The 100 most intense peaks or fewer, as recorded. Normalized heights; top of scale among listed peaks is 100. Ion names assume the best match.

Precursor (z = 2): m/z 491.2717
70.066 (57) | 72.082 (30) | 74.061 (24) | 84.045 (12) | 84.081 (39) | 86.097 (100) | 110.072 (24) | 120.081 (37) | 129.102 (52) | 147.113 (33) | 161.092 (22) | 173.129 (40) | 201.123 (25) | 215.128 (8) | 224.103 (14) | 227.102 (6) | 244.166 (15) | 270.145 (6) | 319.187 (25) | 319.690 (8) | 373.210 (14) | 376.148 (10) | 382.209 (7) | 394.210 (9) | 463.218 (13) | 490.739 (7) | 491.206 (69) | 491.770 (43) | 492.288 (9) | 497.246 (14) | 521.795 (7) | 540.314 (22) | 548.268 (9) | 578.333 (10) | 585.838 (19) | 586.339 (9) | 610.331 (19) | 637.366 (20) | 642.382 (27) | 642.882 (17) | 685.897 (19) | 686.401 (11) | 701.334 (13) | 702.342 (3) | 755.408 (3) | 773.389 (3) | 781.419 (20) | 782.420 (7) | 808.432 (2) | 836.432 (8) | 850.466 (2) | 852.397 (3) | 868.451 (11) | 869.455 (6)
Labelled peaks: 86.097 = Imm-L/I, 70.066 = Imm-P, 129.102 = y1-H2O, 173.129 = a2, 84.081 = Imm-K-NH3, 147.113 = y1, 319.187 = y6²⁺, 201.123 = b2, 540.314 = y5, 781.419 = y8, 637.366 = y6, 244.166 = y2, 84.045 = Imm-Q-NH3, 868.451 = y9, 394.210 = internal-PPAQ, 319.690 = y6²⁺ M+1, 782.420 = y8 M+1, 382.209 = y8-H2O²⁺, 270.145 = b3-H2O, 869.455 = y9 M+1
Best hit: LSSGPPAQPK [confident]
Formula: C43H72N12O14
Calculated monoisotopic mass: 980.5291 Da
Matched intensity: 49%
Cleavages seen: 6 of 9
Precursor neutral mass: 980.529 Da
Residues whose order the peaks leave open: S3-G4, P6-Q8
Probably mixed in: GRGPELPEK (2+), giving 373.210 = y3, 497.246 = b5, 610.331 = b6, 836.432 = b8

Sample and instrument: The sample originates from Mus musculus. Enzyme used for proteolysis: trypsin. Instrument: Q Exactive HF-X; fragmentation: HCD.